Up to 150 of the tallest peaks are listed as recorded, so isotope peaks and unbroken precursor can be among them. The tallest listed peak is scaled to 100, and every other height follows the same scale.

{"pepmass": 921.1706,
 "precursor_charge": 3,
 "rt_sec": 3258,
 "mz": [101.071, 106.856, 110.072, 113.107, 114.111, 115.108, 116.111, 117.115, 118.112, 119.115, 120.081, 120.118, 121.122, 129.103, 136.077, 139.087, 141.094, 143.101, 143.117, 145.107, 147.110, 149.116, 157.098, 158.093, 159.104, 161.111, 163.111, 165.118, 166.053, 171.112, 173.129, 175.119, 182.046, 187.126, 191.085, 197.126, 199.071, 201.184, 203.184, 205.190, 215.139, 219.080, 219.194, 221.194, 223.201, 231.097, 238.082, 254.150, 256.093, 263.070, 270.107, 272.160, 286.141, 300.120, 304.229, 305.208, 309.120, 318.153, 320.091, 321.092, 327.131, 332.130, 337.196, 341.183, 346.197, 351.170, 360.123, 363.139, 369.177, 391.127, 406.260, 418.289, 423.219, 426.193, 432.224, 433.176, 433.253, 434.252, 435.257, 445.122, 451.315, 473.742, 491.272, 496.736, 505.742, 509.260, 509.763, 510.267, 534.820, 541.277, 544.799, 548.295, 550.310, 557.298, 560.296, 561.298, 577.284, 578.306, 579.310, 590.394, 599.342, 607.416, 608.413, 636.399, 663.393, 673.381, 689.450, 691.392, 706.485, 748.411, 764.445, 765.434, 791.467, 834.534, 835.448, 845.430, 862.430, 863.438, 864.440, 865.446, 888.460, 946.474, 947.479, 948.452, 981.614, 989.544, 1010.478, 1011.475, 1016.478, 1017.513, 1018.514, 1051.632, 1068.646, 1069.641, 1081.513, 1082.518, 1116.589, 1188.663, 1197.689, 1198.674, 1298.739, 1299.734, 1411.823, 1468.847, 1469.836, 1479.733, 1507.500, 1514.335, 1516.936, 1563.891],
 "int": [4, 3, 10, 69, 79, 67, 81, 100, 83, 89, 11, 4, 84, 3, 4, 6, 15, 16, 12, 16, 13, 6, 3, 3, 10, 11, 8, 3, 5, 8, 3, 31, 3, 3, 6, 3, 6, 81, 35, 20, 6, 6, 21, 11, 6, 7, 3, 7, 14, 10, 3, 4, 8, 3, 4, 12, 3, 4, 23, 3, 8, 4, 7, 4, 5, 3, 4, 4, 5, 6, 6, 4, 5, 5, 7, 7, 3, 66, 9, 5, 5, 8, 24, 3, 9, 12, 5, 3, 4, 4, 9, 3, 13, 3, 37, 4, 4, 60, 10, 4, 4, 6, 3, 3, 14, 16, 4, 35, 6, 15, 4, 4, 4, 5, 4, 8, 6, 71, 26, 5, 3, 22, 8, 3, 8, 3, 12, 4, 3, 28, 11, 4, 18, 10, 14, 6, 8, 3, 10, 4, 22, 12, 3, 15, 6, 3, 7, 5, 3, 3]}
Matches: {"(itraq8)-EGSIGDM(ox)AVLGITESFQVK(itraq8)R": "near certain, 99%"}
PTMs: an iTRAQ 8-plex tag on the N-terminus, oxidation on M7 and an iTRAQ 8-plex tag on K19 | Elemental formula: C106[13C]14H201N31[15N]2O38S | Calculated monoisotopic mass: 2760.4941 Da | Matched intensity: 73% | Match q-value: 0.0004 | Source protein: T-complex protein 1 subunit beta (Cct2, Q5XIM9)
Annotation:
117.115 reporter
119.115 reporter
121.122 reporter
118.112 reporter
116.111 reporter
114.111 reporter
863.438 b6
113.107 reporter
115.108 reporter
434.252 b1
578.306 b3
560.296 b3-H2O
691.392 b4
175.119 y1
1017.513 b8-CH4SO
864.440 b6 13C
491.272 b2
320.091 int(GDM(ox))
1298.739 y8
946.474 b7-CH4SO
1068.646 y6
673.381 b4-H2O
1468.847 y10
748.411 b5
663.393 a4
1081.513 b8
550.310 a3
1010.478 b7
305.208 tag ion
1299.734 y8 13C
143.117 int(IG-CO)
1018.514 b8-CH4SO 13C
1197.689 y7
263.070 int(DM(ox))
1069.641 y6 13C
579.310 b3 13C
435.257 b1 13C
845.430 b6-H2O
286.141 int(IGD)
947.479 b7-CH4SO 13C
1116.589 b9-CH4SO
981.614 y5
171.112 int(IG)
254.150 int(GIT-H2O)
231.097 int(TE)
433.176 int(IGDM(ox))
607.416 y2
406.260 a1
706.485 y3
391.127 int(GDM(ox)A)
191.085 int(M(ox)A-CO)
219.080 int(M(ox)A)
1469.836 y10 13C
215.139 int(IT)
1082.518 b8 13C
865.446 b6 13C2
834.534 y4
561.298 b3-H2O 13C
590.394 y2-NH3
1011.475 b7 13C
534.820 y6(2+)
1198.674 y7 13C
120.118 reporter
1051.632 y6-NH3
272.160 int(GIT)
101.071 imm(Q)
599.342 y7(2+)
689.450 y3-NH3
791.467 y11(2+)
835.448 a6
158.093 y1-NH3
1411.823 y9
321.092 int(GDM(ox)) 13C
197.126 int(IT-H2O)
1563.891 y11-H2O
608.413 y2 13C

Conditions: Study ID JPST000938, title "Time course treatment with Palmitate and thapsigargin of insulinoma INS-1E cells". Sample origin: Rattus rattus. The sample: material: INS-1E insulinoma cells; strain: INS-1E. Peptides were produced with trypsin as the protease. Which instrument and fragmentation? LTQ Orbitrap Velos and HCD.